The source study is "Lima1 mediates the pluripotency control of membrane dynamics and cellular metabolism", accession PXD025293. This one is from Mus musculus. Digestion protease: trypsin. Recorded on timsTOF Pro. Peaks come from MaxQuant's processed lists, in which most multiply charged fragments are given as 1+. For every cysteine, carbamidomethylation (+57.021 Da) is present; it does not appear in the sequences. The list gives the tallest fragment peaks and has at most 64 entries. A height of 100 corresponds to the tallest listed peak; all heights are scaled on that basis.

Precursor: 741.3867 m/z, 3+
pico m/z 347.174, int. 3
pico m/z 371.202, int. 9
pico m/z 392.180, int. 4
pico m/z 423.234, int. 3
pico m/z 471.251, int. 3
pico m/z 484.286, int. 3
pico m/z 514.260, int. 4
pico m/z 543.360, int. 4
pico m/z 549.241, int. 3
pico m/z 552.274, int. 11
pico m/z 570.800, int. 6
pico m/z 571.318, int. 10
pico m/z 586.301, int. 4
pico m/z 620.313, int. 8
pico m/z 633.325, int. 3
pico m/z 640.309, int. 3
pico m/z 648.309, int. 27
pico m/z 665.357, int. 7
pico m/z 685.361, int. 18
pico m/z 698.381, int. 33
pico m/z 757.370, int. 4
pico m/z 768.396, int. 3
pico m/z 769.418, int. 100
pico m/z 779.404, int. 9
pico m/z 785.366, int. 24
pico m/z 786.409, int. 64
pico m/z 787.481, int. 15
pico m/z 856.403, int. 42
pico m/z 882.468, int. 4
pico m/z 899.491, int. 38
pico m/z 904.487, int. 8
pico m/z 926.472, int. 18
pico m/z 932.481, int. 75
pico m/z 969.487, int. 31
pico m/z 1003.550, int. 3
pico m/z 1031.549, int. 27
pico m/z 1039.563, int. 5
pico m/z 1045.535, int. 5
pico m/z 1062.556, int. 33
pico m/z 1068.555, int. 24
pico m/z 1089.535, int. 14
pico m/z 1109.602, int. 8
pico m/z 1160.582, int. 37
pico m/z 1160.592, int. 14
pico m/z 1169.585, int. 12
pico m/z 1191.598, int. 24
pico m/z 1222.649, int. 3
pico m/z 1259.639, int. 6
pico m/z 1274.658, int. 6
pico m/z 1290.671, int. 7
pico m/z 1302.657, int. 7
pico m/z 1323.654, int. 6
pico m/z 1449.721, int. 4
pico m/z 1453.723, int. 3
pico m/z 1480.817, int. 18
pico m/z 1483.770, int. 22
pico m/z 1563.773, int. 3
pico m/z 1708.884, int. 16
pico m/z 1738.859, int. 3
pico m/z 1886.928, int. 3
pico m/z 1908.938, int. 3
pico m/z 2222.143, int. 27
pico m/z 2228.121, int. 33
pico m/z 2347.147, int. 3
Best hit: RIEDALAYVEYITNSIHSK [firm, 99%]
Modified residues: none; Formula: C99H156N26O32; Error: +0.2 ppm; Bond coverage: 12 of 18; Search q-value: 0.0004; Protein match: DNA polymerase epsilon catalytic subunit A (Pole, Q9WVF7); Order not shown by the fragments: R1-D4, A5-L6, H17-K19
Fragment matches: 371.20 -> y3, 484.29 -> y4, 571.32 -> y5, 685.36 -> y6, 786.41 -> y7, 899.49 -> y8, 1062.56 -> y9, 1191.60 -> y10, 1290.67 -> y11, 1453.72 -> y12, 1708.88 -> y15, 514.26 -> b4, 698.38 -> b6, 769.42 -> b7, 932.48 -> b8, 1031.55 -> b9, 1160.59 -> b10, 1323.65 -> b11, 1738.86 -> b15, 926.47 -> b16^2, 768.40 -> y7-18, 882.47 -> y8-17, 1045.54 -> y9-17, 904.49 -> a8, 1003.55 -> a9, 2222.14 -> precursor, 392.18 -> internal YVE